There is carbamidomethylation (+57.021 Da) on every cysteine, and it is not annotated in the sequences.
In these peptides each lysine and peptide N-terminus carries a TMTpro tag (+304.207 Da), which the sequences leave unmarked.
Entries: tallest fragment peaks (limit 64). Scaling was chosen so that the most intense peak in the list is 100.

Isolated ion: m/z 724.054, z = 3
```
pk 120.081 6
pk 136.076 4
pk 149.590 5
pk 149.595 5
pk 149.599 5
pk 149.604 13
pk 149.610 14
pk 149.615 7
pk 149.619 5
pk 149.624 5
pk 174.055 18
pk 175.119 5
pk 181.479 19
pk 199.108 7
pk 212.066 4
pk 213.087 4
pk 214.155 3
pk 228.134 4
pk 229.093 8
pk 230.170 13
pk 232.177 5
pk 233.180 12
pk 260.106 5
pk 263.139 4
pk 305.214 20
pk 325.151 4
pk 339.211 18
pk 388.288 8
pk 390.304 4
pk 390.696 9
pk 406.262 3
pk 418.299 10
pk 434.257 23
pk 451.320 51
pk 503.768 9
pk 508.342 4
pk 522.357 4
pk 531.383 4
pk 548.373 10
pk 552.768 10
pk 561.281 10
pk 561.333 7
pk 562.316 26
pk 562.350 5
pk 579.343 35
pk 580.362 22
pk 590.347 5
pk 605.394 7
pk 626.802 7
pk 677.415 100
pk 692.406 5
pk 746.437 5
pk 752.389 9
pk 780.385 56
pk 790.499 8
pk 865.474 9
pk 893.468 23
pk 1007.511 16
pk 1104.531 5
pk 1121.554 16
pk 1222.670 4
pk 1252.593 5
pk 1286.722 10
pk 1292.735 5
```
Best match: EQW(diox)LNNMQIPEK (0.90)
Modifications: dioxidation on W3
Molecular formula: C83[13C]14H154N20[15N]4O29S
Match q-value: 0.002
Peaks accounted for: 228.134 = internal LN, 229.093 = internal NN, 260.106 = internal MQ, 305.214 = tag ion, 339.211 = y3(2+), 406.262 = a1, 434.257 = b1, 451.320 = y1, 562.316 = b2, 562.350 = y2-H2O, 580.362 = y2, 677.415 = y3, 752.389 = a3, 780.385 = b3, 790.499 = y4, 865.474 = a4, 893.468 = b4, 1007.511 = b5, 1104.531 = b6-NH3, 1121.554 = b6, 1252.593 = b7

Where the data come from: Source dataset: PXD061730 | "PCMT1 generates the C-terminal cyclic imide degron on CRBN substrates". The study's record names Homo sapiens and Mus musculus. Experimental condition: run type: fraction series; material: hippocampus; tmt channels: wild type and Crbn knockout mice (4 each); fraction: 14. The protein sample was treated with trypsin for digestion. Spectra were recorded on Orbitrap Eclipse using HCD fragmentation.